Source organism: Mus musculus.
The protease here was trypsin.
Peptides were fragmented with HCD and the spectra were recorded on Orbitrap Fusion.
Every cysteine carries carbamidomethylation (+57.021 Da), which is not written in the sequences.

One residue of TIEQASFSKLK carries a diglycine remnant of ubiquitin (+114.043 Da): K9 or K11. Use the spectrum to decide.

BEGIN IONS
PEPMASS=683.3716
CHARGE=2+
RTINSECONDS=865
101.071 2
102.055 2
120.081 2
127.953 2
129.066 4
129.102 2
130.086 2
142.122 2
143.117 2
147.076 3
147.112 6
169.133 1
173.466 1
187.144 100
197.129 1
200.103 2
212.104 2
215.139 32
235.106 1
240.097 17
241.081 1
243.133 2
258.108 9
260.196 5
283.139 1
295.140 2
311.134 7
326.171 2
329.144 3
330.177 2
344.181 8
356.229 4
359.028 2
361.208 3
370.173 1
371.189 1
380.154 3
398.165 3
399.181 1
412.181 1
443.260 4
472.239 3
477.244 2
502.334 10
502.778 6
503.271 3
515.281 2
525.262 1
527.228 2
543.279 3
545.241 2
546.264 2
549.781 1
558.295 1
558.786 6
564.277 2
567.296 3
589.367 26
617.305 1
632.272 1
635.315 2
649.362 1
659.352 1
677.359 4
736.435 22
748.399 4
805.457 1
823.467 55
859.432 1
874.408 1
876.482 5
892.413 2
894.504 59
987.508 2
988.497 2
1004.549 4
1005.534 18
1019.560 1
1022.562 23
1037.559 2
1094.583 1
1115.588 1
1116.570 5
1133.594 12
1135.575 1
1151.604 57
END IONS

Take y1 at 147.112 and y2 at 260.196: this evidence fits K9 and not K11. The modification resides on K9; written in full, TIEQASFSK[GG]LK.

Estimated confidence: confident, 99%
Ions assigned: 101.071: Q immonium | 102.055: E immonium | 120.081: F immonium | 129.102: y1-H2O | 130.086: y1-NH3 | 147.112: y1 | 187.144: a2 | 197.129: b2-H2O | 200.103: internal-QA | 215.139: b2 | 235.106: internal-SF | 240.097: internal-EQ-H2O | 243.133: internal-IE | 258.108: internal-EQ | 260.196: y2 | 311.134: internal-EQA-H2O | 326.171: b3-H2O | 329.144: internal-EQA | 330.177: internal-SK[GG] | 344.181: b3 | 356.229: internal-K[GG]L | 371.189: internal-IEQ | 443.260: internal-SK[GG]L | 472.239: b4 | 477.244: internal-FSK[GG] | 502.334: y3 | 502.778: y8-H2O++ | 503.271: y8-NH3++ | 515.281: a5 | 525.262: b5-H2O | 543.279: b5 | 564.277: internal-SFSK[GG] | 567.296: y9-H2O++ | 589.367: y4 | 736.435: y5 | 805.457: y6-H2O | 823.467: y6 | 894.504: y7 | 1004.549: y8-H2O | 1005.534: y8-NH3 | 1022.562: y8 | 1133.594: y9-H2O | 1151.604: y9